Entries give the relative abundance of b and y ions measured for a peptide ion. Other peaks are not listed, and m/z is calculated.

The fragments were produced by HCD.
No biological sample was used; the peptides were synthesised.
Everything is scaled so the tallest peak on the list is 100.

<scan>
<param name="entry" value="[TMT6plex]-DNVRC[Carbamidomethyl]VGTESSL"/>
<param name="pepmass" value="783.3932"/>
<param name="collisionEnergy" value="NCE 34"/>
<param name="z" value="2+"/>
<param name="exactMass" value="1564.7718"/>
<peak_list>
  <p mz="132.102" intensity="14" ann="y1"/>
  <p mz="219.134" intensity="34" ann="y2"/>
  <p mz="306.166" intensity="8" ann="y3"/>
  <p mz="345.197" intensity="52" ann="b1"/>
  <p mz="435.209" intensity="2" ann="y4"/>
  <p mz="459.240" intensity="19" ann="b2"/>
  <p mz="487.258" intensity="13" ann="b6^2"/>
  <p mz="515.769" intensity="12" ann="b7^2"/>
  <p mz="536.256" intensity="2" ann="y5"/>
  <p mz="558.308" intensity="17" ann="b3"/>
  <p mz="566.293" intensity="19" ann="b8^2"/>
  <p mz="593.278" intensity="2" ann="y6"/>
  <p mz="630.814" intensity="100" ann="b9^2"/>
  <p mz="674.330" intensity="56" ann="b10^2"/>
  <p mz="692.346" intensity="2" ann="y7"/>
  <p mz="714.410" intensity="8" ann="b4"/>
  <p mz="717.846" intensity="44" ann="b11^2"/>
  <p mz="852.377" intensity="2" ann="y8"/>
  <p mz="874.440" intensity="2" ann="b5"/>
  <p mz="973.509" intensity="3" ann="b6"/>
  <p mz="1008.478" intensity="4" ann="y9"/>
  <p mz="1030.530" intensity="2" ann="b7"/>
  <p mz="1107.546" intensity="5" ann="y10"/>
  <p mz="1131.578" intensity="3" ann="b8"/>
  <p mz="1221.589" intensity="23" ann="y11"/>
  <p mz="1260.620" intensity="5" ann="b9"/>
  <p mz="1347.652" intensity="2" ann="b10"/>
</peak_list>
</scan>

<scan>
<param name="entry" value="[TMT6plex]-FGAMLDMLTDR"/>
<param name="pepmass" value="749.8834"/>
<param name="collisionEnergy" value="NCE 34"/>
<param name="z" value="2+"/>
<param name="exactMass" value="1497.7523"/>
<peak_list>
  <p mz="175.119" intensity="81" ann="y1"/>
  <p mz="290.146" intensity="4" ann="y2"/>
  <p mz="377.239" intensity="26" ann="b1"/>
  <p mz="391.194" intensity="4" ann="y3"/>
  <p mz="434.260" intensity="10" ann="b2"/>
  <p mz="504.278" intensity="4" ann="y4"/>
  <p mz="505.297" intensity="20" ann="b3"/>
  <p mz="635.318" intensity="100" ann="y5"/>
  <p mz="636.338" intensity="39" ann="b4"/>
  <p mz="863.429" intensity="8" ann="y7"/>
  <p mz="864.449" intensity="94" ann="b6"/>
  <p mz="994.470" intensity="9" ann="y8"/>
  <p mz="995.489" intensity="29" ann="b7"/>
  <p mz="1065.507" intensity="5" ann="y9"/>
  <p mz="1108.573" intensity="12" ann="b8"/>
  <p mz="1122.528" intensity="25" ann="y10"/>
  <p mz="1209.621" intensity="4" ann="b9"/>
  <p mz="1324.648" intensity="29" ann="b10"/>
</peak_list>
</scan>

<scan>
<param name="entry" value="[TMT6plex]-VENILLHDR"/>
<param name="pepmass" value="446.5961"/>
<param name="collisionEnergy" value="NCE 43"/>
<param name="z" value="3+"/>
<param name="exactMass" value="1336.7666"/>
<peak_list>
  <p mz="175.119" intensity="87" ann="y1"/>
  <p mz="214.106" intensity="18" ann="y3^2"/>
  <p mz="270.648" intensity="2" ann="y4^2"/>
  <p mz="290.146" intensity="21" ann="y2"/>
  <p mz="329.239" intensity="53" ann="b1"/>
  <p mz="427.205" intensity="29" ann="y3"/>
  <p mz="458.281" intensity="86" ann="b2"/>
  <p mz="540.289" intensity="32" ann="y4"/>
  <p mz="572.324" intensity="100" ann="b3"/>
  <p mz="653.373" intensity="8" ann="y5"/>
  <p mz="685.408" intensity="10" ann="b4"/>
</peak_list>
</scan>

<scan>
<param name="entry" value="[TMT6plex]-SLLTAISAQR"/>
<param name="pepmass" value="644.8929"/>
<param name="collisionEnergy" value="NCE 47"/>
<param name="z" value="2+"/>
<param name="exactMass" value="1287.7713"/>
<peak_list>
  <p mz="175.119" intensity="94" ann="y1"/>
  <p mz="303.178" intensity="12" ann="y2"/>
  <p mz="317.202" intensity="100" ann="b1"/>
  <p mz="374.215" intensity="12" ann="y3"/>
  <p mz="430.286" intensity="80" ann="b2"/>
  <p mz="461.247" intensity="15" ann="y4"/>
  <p mz="543.370" intensity="73" ann="b3"/>
  <p mz="574.331" intensity="8" ann="y5"/>
  <p mz="644.418" intensity="82" ann="b4"/>
  <p mz="715.455" intensity="60" ann="b5"/>
  <p mz="746.416" intensity="20" ann="y7"/>
  <p mz="828.539" intensity="12" ann="b6"/>
  <p mz="859.500" intensity="8" ann="y8"/>
  <p mz="972.584" intensity="5" ann="y9"/>
</peak_list>
</scan>

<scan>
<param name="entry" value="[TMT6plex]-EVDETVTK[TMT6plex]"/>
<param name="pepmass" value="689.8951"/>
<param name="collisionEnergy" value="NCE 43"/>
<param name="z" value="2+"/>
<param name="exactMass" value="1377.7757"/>
<peak_list>
  <p mz="359.213" intensity="100" ann="b1"/>
  <p mz="376.276" intensity="57" ann="y1"/>
  <p mz="458.281" intensity="27" ann="b2"/>
  <p mz="477.323" intensity="59" ann="y2"/>
  <p mz="573.308" intensity="95" ann="b3"/>
  <p mz="576.392" intensity="21" ann="y3"/>
  <p mz="677.440" intensity="23" ann="y4"/>
  <p mz="702.351" intensity="44" ann="b4"/>
  <p mz="803.398" intensity="45" ann="b5"/>
  <p mz="806.482" intensity="23" ann="y5"/>
  <p mz="902.467" intensity="17" ann="b6"/>
  <p mz="921.509" intensity="13" ann="y6"/>
  <p mz="1003.515" intensity="8" ann="b7"/>
  <p mz="1020.577" intensity="10" ann="y7"/>
</peak_list>
</scan>

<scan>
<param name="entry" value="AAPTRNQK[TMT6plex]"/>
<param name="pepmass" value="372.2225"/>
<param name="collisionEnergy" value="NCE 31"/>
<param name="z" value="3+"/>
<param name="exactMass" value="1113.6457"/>
<peak_list>
  <p mz="143.081" intensity="12" ann="b2"/>
  <p mz="376.276" intensity="8" ann="y1"/>
  <p mz="387.743" intensity="8" ann="y4^2"/>
  <p mz="438.267" intensity="67" ann="y5^2"/>
  <p mz="486.793" intensity="100" ann="y6^2"/>
  <p mz="504.334" intensity="2" ann="y2"/>
  <p mz="522.312" intensity="3" ann="y7^2"/>
  <p mz="618.377" intensity="5" ann="y3"/>
</peak_list>
</scan>

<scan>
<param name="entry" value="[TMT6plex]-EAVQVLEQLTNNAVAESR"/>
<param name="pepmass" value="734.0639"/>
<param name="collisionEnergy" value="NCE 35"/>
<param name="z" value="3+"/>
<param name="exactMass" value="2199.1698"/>
<peak_list>
  <p mz="175.119" intensity="15" ann="y1"/>
  <p mz="262.151" intensity="32" ann="y2"/>
  <p mz="359.213" intensity="5" ann="b1"/>
  <p mz="391.194" intensity="9" ann="y3"/>
  <p mz="430.250" intensity="11" ann="b2"/>
  <p mz="462.231" intensity="27" ann="y4"/>
  <p mz="529.318" intensity="32" ann="b3"/>
  <p mz="561.299" intensity="16" ann="y5"/>
  <p mz="632.336" intensity="15" ann="y6"/>
  <p mz="657.377" intensity="89" ann="b4"/>
  <p mz="746.379" intensity="16" ann="y7"/>
  <p mz="756.445" intensity="100" ann="b5"/>
  <p mz="860.422" intensity="29" ann="y8"/>
  <p mz="869.529" intensity="31" ann="b6"/>
  <p mz="961.470" intensity="67" ann="y9"/>
  <p mz="998.572" intensity="30" ann="b7"/>
  <p mz="1074.554" intensity="24" ann="y10"/>
  <p mz="1126.631" intensity="16" ann="b8"/>
  <p mz="1202.612" intensity="14" ann="y11"/>
  <p mz="1239.715" intensity="4" ann="b9"/>
  <p mz="1331.655" intensity="13" ann="y12"/>
  <p mz="1444.739" intensity="2" ann="y13"/>
</peak_list>
</scan>

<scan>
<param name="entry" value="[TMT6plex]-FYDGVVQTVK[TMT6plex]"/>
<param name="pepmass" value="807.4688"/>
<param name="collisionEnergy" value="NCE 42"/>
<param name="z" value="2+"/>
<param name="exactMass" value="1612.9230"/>
<peak_list>
  <p mz="376.276" intensity="70" ann="y1"/>
  <p mz="377.239" intensity="70" ann="b1"/>
  <p mz="451.797" intensity="19" ann="y6^2"/>
  <p mz="475.344" intensity="28" ann="y2"/>
  <p mz="540.302" intensity="23" ann="b2"/>
  <p mz="576.392" intensity="24" ann="y3"/>
  <p mz="655.329" intensity="100" ann="b3"/>
  <p mz="704.450" intensity="17" ann="y4"/>
  <p mz="712.350" intensity="81" ann="b4"/>
  <p mz="803.519" intensity="13" ann="y5"/>
  <p mz="811.419" intensity="54" ann="b5"/>
  <p mz="902.587" intensity="6" ann="y6"/>
  <p mz="910.487" intensity="20" ann="b6"/>
  <p mz="959.609" intensity="9" ann="y7"/>
  <p mz="1038.546" intensity="12" ann="b7"/>
  <p mz="1074.636" intensity="2" ann="y8"/>
  <p mz="1139.593" intensity="2" ann="b8"/>
  <p mz="1237.699" intensity="2" ann="y9"/>
  <p mz="1238.662" intensity="2" ann="b9"/>
</peak_list>
</scan>

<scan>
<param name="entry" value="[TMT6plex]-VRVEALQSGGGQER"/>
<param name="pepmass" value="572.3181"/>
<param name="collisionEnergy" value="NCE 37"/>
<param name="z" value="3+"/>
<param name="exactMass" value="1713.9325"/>
<peak_list>
  <p mz="175.119" intensity="51" ann="y1"/>
  <p mz="243.174" intensity="13" ann="b2^2"/>
  <p mz="273.635" intensity="1" ann="y5^2"/>
  <p mz="292.708" intensity="2" ann="b3^2"/>
  <p mz="302.146" intensity="3" ann="y6^2"/>
  <p mz="304.162" intensity="9" ann="y2"/>
  <p mz="329.239" intensity="3" ann="b1"/>
  <p mz="345.662" intensity="2" ann="y7^2"/>
  <p mz="357.229" intensity="43" ann="b4^2"/>
  <p mz="392.748" intensity="23" ann="b5^2"/>
  <p mz="432.220" intensity="3" ann="y3"/>
  <p mz="449.290" intensity="28" ann="b6^2"/>
  <p mz="485.340" intensity="2" ann="b2"/>
  <p mz="489.242" intensity="7" ann="y4"/>
  <p mz="513.319" intensity="52" ann="b7^2"/>
  <p mz="546.263" intensity="20" ann="y5"/>
  <p mz="556.835" intensity="17" ann="b8^2"/>
  <p mz="585.346" intensity="18" ann="b9^2"/>
  <p mz="603.284" intensity="51" ann="y6"/>
  <p mz="613.856" intensity="23" ann="b10^2"/>
  <p mz="642.367" intensity="26" ann="b11^2"/>
  <p mz="690.317" intensity="100" ann="y7"/>
  <p mz="693.858" intensity="3" ann="y13^2"/>
  <p mz="706.396" intensity="26" ann="b12^2"/>
  <p mz="713.451" intensity="9" ann="b4"/>
  <p mz="770.918" intensity="24" ann="b13^2"/>
  <p mz="784.488" intensity="14" ann="b5"/>
  <p mz="818.375" intensity="39" ann="y8"/>
  <p mz="897.572" intensity="17" ann="b6"/>
  <p mz="931.459" intensity="12" ann="y9"/>
  <p mz="1002.496" intensity="14" ann="y10"/>
  <p mz="1025.630" intensity="6" ann="b7"/>
  <p mz="1112.662" intensity="1" ann="b8"/>
  <p mz="1131.539" intensity="5" ann="y11"/>
  <p mz="1230.607" intensity="4" ann="y12"/>
  <p mz="1283.727" intensity="4" ann="b11"/>
</peak_list>
</scan>

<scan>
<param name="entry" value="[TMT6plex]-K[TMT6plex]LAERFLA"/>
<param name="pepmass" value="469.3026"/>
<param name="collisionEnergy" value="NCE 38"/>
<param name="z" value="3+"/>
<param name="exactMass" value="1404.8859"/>
<peak_list>
  <p mz="203.139" intensity="24" ann="y2"/>
  <p mz="294.218" intensity="42" ann="b1^2"/>
  <p mz="350.760" intensity="39" ann="b2^2"/>
  <p mz="386.278" intensity="82" ann="b3^2"/>
  <p mz="450.800" intensity="100" ann="b4^2"/>
  <p mz="528.850" intensity="6" ann="b5^2"/>
  <p mz="587.428" intensity="6" ann="b1"/>
  <p mz="635.351" intensity="12" ann="y5"/>
  <p mz="706.388" intensity="27" ann="y6"/>
  <p mz="819.472" intensity="39" ann="y7"/>
</peak_list>
</scan>

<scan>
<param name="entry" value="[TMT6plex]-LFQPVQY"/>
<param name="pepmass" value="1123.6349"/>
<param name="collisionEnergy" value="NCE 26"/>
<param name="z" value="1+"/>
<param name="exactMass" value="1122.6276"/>
<peak_list>
  <p mz="310.140" intensity="3" ann="y2"/>
  <p mz="343.254" intensity="9" ann="b1"/>
  <p mz="490.323" intensity="19" ann="b2"/>
  <p mz="506.261" intensity="13" ann="y4"/>
  <p mz="618.381" intensity="100" ann="b3"/>
  <p mz="634.320" intensity="4" ann="y5"/>
  <p mz="715.434" intensity="5" ann="b4"/>
  <p mz="781.388" intensity="2" ann="y6"/>
  <p mz="814.502" intensity="29" ann="b5"/>
  <p mz="942.561" intensity="34" ann="b6"/>
</peak_list>
</scan>

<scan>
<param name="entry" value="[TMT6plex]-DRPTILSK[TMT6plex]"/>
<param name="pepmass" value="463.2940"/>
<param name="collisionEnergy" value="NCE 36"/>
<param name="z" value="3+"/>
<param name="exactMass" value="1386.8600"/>
<peak_list>
  <p mz="232.158" intensity="1" ann="y2^2"/>
  <p mz="251.153" intensity="4" ann="b2^2"/>
  <p mz="288.700" intensity="1" ann="y3^2"/>
  <p mz="299.679" intensity="1" ann="b3^2"/>
  <p mz="345.197" intensity="3" ann="b1"/>
  <p mz="350.203" intensity="2" ann="b4^2"/>
  <p mz="376.276" intensity="5" ann="y1"/>
  <p mz="406.745" intensity="2" ann="b5^2"/>
  <p mz="444.292" intensity="1" ann="y6^2"/>
  <p mz="463.287" intensity="100" ann="b6^2"/>
  <p mz="501.298" intensity="2" ann="b2"/>
  <p mz="506.803" intensity="2" ann="b7^2"/>
  <p mz="522.342" intensity="3" ann="y7^2"/>
  <p mz="576.392" intensity="13" ann="y3"/>
  <p mz="598.351" intensity="1" ann="b3"/>
  <p mz="689.476" intensity="3" ann="y4"/>
  <p mz="699.399" intensity="1" ann="b4"/>
  <p mz="790.524" intensity="1" ann="y5"/>
  <p mz="812.483" intensity="1" ann="b5"/>
  <p mz="887.576" intensity="3" ann="y6"/>
  <p mz="925.567" intensity="1" ann="b6"/>
  <p mz="1012.599" intensity="1" ann="b7"/>
</peak_list>
</scan>

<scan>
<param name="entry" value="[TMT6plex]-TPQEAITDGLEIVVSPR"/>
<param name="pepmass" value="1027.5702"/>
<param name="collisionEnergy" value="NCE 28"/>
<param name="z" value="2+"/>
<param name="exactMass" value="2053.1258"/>
<peak_list>
  <p mz="175.119" intensity="2" ann="y1"/>
  <p mz="272.172" intensity="8" ann="y2"/>
  <p mz="331.218" intensity="100" ann="b1"/>
  <p mz="359.204" intensity="14" ann="y3"/>
  <p mz="458.272" intensity="5" ann="y4"/>
  <p mz="556.329" intensity="6" ann="b3"/>
  <p mz="557.341" intensity="12" ann="y5"/>
  <p mz="670.425" intensity="18" ann="y6"/>
  <p mz="685.372" intensity="19" ann="b4"/>
  <p mz="749.909" intensity="4" ann="y14^2"/>
  <p mz="756.409" intensity="14" ann="b5"/>
  <p mz="799.467" intensity="7" ann="y7"/>
  <p mz="862.465" intensity="36" ann="y16^2"/>
  <p mz="869.493" intensity="21" ann="b6"/>
  <p mz="969.573" intensity="79" ann="y9"/>
  <p mz="1084.600" intensity="10" ann="y10"/>
  <p mz="1085.568" intensity="57" ann="b8"/>
  <p mz="1142.589" intensity="2" ann="b9"/>
  <p mz="1185.647" intensity="23" ann="y11"/>
  <p mz="1255.673" intensity="4" ann="b10"/>
  <p mz="1298.731" intensity="8" ann="y12"/>
  <p mz="1369.769" intensity="14" ann="y13"/>
  <p mz="1384.716" intensity="10" ann="b11"/>
  <p mz="1497.800" intensity="4" ann="b12"/>
  <p mz="1498.811" intensity="9" ann="y14"/>
  <p mz="1596.868" intensity="3" ann="b13"/>
  <p mz="1695.937" intensity="3" ann="b14"/>
  <p mz="1723.922" intensity="30" ann="y16"/>
</peak_list>
</scan>